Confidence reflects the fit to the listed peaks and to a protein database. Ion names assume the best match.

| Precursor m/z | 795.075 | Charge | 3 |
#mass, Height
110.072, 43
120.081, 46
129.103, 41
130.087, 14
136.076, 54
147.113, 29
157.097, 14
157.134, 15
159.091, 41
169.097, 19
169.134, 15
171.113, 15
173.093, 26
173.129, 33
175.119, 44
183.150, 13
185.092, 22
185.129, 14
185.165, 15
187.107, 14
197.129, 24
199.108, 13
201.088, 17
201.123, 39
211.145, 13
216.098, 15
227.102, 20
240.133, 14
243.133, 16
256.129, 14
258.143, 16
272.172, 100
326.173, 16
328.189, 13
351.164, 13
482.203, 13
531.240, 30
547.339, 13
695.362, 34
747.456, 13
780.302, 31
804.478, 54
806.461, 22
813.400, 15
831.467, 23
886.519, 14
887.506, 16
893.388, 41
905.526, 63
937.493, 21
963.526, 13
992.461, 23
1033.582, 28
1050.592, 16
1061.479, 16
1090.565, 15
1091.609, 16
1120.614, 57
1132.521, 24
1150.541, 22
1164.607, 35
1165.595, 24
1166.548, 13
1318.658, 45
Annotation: 175.12: y1 +R | 272.17: y2 +P | 547.34: y4 +FK | 747.46: y6 +SL | 804.48: y7 +G | 905.53: y8 +T | 1033.58: y9 +Q | 1120.61: y10 +S | 963.53: y19 2+ | 780.30: b7 | 893.39: b8 +I | 992.46: b9 +V | 1150.54: b11 +SA | 887.51: y8-H2O | 1061.48: b10-H2O | 531.24: b10-H2O 2+ | 1132.52: b11-H2O | 157.13: int. AI-CO | 169.10: int. VS-H2O | 173.13: int. LS-CO | 185.13: int. AI | 187.11: int. VS | 201.12: int. LS | 216.10: int. SQ | 240.13: int. VSA-H2O | 258.14: int. VSA | 110.07: Imm-H | 120.08: Imm-F | 159.09: Imm-W
Top candidate: [Acetyl]-NDWHGGAIVSALSQTGSLFKPR (confidence 40%) / something else (confidence 60%)
Measured neutral mass: 2382.203 Da

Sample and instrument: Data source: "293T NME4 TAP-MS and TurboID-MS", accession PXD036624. The material is from Homo sapiens. Conditions of this sample: strain: HEK293T; material: cells; treatment: bait: NME4. The protease used was trypsin. Measured on Q Exactive HF (HCD).